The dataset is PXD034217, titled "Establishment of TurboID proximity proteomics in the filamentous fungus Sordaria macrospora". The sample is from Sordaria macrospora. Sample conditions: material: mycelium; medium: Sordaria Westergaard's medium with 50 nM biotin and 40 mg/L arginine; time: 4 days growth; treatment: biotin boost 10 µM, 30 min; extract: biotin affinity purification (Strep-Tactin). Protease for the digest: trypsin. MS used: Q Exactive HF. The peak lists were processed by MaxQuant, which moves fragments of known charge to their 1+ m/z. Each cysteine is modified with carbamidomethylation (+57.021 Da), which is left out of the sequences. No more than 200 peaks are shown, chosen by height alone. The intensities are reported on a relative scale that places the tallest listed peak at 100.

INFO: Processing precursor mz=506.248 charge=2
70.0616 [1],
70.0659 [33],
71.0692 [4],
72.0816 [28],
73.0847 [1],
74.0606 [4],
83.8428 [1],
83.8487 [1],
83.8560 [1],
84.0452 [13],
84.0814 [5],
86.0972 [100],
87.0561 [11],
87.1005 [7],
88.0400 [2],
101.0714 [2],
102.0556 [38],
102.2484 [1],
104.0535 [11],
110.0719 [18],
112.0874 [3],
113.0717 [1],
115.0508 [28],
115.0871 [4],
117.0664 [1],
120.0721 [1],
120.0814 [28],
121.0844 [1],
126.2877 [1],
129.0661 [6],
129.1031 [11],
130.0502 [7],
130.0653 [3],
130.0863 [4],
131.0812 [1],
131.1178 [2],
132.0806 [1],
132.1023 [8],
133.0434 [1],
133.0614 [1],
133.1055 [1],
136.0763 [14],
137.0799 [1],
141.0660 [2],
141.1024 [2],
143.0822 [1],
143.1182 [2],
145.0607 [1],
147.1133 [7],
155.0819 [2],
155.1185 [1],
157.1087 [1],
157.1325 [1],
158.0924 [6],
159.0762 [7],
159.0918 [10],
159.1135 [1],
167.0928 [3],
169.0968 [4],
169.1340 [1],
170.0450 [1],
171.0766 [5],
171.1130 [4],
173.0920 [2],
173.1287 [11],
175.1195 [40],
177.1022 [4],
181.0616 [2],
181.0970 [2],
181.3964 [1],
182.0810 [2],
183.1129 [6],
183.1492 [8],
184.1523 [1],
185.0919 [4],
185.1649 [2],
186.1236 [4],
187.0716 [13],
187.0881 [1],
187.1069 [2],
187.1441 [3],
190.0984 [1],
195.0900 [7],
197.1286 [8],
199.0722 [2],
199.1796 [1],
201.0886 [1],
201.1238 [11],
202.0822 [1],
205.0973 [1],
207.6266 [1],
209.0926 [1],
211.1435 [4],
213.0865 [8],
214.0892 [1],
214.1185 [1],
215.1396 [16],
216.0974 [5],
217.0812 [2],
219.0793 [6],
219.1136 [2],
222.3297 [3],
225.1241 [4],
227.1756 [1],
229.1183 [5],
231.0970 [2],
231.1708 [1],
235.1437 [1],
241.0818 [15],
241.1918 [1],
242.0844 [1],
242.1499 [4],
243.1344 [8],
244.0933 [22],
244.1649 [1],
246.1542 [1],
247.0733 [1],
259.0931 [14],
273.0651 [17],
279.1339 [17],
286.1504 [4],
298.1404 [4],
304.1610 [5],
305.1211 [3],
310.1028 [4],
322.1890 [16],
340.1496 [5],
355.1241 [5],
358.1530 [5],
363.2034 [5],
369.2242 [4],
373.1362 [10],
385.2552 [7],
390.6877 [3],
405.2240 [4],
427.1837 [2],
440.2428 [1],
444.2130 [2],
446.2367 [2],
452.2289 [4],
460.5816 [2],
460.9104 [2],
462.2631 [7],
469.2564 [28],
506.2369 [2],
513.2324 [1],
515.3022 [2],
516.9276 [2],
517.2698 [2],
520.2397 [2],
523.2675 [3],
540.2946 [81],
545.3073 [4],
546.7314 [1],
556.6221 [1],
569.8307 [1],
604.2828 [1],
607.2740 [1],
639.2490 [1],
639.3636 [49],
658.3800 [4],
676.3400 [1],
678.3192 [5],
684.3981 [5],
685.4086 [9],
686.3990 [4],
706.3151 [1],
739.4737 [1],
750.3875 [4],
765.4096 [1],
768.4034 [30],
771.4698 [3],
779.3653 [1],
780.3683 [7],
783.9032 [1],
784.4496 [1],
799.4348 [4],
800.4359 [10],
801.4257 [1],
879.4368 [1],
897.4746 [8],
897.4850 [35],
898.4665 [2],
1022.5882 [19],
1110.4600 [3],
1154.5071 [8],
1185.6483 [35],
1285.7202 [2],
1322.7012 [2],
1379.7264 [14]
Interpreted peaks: 540.2946 y4 | 639.3636 y5 | 175.1195 y1 | 102.0556 immonium E | 768.4034 y6 | 115.0508 b2 | 72.0816 immonium V | 120.0814 immonium F | 469.2564 y3 | 244.0933 b3 | 322.1890 y2 | 84.0452 immonium E-18 | 87.0561 a2 | 373.1362 b4 | 158.0924 y1-17 | 355.1241 b4-18 | 216.0974 a3 | 452.2289 y3-17 | 112.0874 immonium R-17 | 523.2675 y4-17 | 73.0847 immonium V 13C | 157.1087 y1-18 | 879.4368 y7-18 | 121.0844 immonium F 13C
Likeliest peptide: GGEEVAFFR
ID confidence: 99%
Modified residues: none; Elemental formula: C46H66N12O14; Calculated monoisotopic mass: 1010.4821 Da; Intensity explained: 35%; Backbone bonds with an ion: 7 of 8; Order not fixed by the main ion series: none